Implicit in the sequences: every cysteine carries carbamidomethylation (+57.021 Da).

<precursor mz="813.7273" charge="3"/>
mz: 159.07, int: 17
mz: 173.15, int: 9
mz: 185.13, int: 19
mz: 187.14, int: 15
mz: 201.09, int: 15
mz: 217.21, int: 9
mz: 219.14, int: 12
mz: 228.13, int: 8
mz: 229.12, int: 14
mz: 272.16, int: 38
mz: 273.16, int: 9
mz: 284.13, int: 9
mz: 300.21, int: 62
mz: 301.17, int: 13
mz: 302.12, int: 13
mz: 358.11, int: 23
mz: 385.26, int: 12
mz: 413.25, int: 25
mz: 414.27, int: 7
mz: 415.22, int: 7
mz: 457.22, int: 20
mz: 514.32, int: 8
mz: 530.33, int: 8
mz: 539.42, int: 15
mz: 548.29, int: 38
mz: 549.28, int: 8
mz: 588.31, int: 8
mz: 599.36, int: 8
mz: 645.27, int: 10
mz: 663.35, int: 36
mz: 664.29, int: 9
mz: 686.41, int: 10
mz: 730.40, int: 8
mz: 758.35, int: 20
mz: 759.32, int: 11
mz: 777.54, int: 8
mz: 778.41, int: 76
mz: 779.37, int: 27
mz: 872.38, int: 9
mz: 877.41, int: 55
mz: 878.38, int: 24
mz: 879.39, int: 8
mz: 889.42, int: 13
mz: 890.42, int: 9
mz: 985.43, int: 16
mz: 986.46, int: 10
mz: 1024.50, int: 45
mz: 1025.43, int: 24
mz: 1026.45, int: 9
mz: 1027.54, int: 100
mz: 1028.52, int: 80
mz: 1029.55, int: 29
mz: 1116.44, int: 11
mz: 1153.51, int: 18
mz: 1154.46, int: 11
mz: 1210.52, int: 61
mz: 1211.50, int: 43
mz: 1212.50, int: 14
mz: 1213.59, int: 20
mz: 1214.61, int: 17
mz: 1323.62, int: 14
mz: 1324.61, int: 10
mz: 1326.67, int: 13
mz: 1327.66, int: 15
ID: AGVPMEVMGLMLGEFVDDYTVR(+10.01)
How sure: 0.99
Modifications: a heavy SILAC label on R22
Mass error: +1.7 ppm
Protein match: 26S proteasome non-ATPase regulatory subunit 14 (PSMD14, O00487)
Position in protein: 47-68
Organism: Homo sapiens
Precursor neutral mass: 2438.160 Da
Fragment matches: y1 = 185.13, y2 = 284.13, y3 = 385.26, y4 = 548.29, y5 = 663.35, y6 = 778.41, y7 = 877.41, y8 = 1024.50, y9 = 1153.51, y10 = 1210.52, y11 = 1323.62, b3 = 228.13, b9 = 872.38, b10 = 985.43, b11 = 1116.44, b17++ = 889.42, y4-H2O = 530.33, y5-H2O = 645.27, y4 13C = 549.28, y5 13C = 664.29, y6 13C = 779.37, b10 13C = 986.46, y8 13C = 1025.43, y9 13C = 1154.46, y10 13C = 1211.50, y11 13C = 1324.61

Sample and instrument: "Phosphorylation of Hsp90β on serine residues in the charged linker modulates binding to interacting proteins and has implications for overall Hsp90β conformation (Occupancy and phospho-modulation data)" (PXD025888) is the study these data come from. The sample derives from Homo sapiens. The instrument used was Orbitrap Fusion. Expect fragment mass errors of up to 0.5 m/z.